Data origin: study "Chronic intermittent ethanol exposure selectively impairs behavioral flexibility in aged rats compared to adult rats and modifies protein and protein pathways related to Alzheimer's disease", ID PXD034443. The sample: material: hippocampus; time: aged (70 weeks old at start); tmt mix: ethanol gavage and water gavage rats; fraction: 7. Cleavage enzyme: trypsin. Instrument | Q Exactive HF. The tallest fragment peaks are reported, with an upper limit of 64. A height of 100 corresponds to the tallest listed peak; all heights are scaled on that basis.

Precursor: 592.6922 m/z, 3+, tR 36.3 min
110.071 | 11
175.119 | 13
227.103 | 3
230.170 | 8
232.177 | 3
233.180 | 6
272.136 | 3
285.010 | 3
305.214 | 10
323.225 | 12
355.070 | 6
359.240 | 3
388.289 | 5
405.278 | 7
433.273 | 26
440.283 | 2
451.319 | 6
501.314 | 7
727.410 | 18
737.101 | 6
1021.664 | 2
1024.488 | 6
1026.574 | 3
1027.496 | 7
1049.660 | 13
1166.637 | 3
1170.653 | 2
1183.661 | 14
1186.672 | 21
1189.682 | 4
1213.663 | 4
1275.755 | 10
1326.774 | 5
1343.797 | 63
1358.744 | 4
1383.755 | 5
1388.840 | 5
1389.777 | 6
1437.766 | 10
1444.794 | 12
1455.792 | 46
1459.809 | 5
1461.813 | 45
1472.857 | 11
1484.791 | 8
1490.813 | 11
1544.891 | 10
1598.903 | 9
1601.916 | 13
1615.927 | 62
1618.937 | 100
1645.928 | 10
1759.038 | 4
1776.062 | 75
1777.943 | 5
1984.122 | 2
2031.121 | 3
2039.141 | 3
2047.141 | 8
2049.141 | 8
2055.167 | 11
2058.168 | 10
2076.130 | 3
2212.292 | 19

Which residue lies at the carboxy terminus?
Arginine, i.e. R.

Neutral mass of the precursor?
1775.055 Da, the result of (m/z minus 1.00728) times 3.

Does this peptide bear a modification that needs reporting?
Yes, the peptide carries a TMTpro tag on the N-terminus and a TMTpro tag on K4.

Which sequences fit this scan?
[TMTpro]-QPSK[TMTpro]PEIVNR
Est. probability: 0.99
Could also be: n/a

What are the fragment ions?
  175.119 y1
  272.136 y2-17
  305.214 whole tag
  405.278 a1
  433.273 b1
  501.314 y4
  727.410 y6
  1021.664 a4
  1049.660 b4
  1275.755 b6
  1326.774 y9-17
  1343.797 y9
  1388.840 b7
  1776.062 precursor

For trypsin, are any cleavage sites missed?
Missed sites: 0.

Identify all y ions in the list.
y1, y4, y6 and y9.

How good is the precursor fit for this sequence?
m/z (calc) = 592.6923; error = -0.2 ppm.